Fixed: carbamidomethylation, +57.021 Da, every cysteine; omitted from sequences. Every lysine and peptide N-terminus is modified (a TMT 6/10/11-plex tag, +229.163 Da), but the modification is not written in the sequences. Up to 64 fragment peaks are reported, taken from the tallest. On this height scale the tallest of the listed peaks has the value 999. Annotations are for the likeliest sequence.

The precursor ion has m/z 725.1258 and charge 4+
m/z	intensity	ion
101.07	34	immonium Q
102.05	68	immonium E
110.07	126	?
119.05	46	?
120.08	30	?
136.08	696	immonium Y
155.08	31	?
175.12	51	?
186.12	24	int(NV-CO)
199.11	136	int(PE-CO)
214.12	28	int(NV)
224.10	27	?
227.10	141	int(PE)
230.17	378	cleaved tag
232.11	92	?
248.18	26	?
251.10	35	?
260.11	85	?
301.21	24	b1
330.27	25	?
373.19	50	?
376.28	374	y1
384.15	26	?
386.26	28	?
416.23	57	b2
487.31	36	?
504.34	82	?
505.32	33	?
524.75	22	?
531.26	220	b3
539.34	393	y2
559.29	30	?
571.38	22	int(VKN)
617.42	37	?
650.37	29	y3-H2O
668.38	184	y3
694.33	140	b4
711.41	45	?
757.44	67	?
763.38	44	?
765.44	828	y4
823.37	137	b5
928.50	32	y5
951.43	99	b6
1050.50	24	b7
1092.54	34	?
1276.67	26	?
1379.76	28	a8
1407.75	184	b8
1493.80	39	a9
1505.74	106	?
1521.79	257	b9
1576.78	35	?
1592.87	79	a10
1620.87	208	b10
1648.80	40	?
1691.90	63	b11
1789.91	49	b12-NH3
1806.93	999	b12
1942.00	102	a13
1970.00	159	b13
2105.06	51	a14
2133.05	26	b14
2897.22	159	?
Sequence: ADDYEQVKNVADYYPEYK (99%)
Elemental formula: C124[13C]12H200N25[15N]3O41
Calculated mass: 2896.4739 Da
Precursor error: +0.1 ppm
Bond coverage: 17 of 17
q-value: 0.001
Protein match: V-type proton ATPase subunit d 1 (ATP6V0D1, P61421)
Protein's organism: Homo sapiens
Neutral mass: 2896.474 Da

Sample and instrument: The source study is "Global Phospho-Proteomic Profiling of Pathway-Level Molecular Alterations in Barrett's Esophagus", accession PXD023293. Sample source (organism): Homo sapiens. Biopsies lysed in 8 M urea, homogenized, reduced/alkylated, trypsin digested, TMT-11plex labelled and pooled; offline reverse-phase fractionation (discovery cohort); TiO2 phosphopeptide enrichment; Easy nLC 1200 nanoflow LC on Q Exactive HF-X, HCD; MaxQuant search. The sample: material: esophageal biopsy; multiplexed: Barrett's esophagus, paired adjacent normal and non-Barrett's control biopsies. Digested with trypsin. Tandem mass spectra were obtained on Q Exactive HF-X. Where isotope peaks gave a fragment's charge, it was converted to its singly charged m/z.